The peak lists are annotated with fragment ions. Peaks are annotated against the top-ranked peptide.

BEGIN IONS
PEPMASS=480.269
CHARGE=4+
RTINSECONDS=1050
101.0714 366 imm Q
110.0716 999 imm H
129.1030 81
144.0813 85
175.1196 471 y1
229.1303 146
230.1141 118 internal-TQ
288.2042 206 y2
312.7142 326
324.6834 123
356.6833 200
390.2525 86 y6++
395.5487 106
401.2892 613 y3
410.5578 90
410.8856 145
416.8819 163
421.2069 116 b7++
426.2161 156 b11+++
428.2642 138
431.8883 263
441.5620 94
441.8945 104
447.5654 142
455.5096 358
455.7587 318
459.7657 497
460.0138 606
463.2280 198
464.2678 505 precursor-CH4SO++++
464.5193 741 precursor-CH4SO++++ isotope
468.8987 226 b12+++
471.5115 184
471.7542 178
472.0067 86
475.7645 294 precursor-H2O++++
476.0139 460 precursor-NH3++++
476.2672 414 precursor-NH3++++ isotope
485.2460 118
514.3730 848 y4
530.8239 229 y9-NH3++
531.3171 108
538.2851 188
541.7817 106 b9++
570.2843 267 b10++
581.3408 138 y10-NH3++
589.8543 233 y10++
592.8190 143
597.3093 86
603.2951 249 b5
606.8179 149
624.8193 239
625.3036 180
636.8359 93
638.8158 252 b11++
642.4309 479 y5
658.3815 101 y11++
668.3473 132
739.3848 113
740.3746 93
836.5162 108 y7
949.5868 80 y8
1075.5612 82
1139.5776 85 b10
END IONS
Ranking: {"GREIM(+15.99)HTQLGHQLLLR": "almost certain, 99%"}
Calculated monoisotopic mass: 1917.0367 Da | Share of listed intensity explained: 58% | Measured neutral mass: 1917.047 Da

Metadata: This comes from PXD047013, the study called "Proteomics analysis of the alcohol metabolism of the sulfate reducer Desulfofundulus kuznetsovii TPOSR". Species sampled: Desulfofundulus sp. TPOSR. Sample details: strain: TPOSR (DSM 110707); genome: GCF_011393055.1; material: cells; treatment: lactate (20 mM) as electron donor; time: mid-exponential phase. The peptides result from digestion with trypsin. Measured on Orbitrap Exploris 480 (HCD).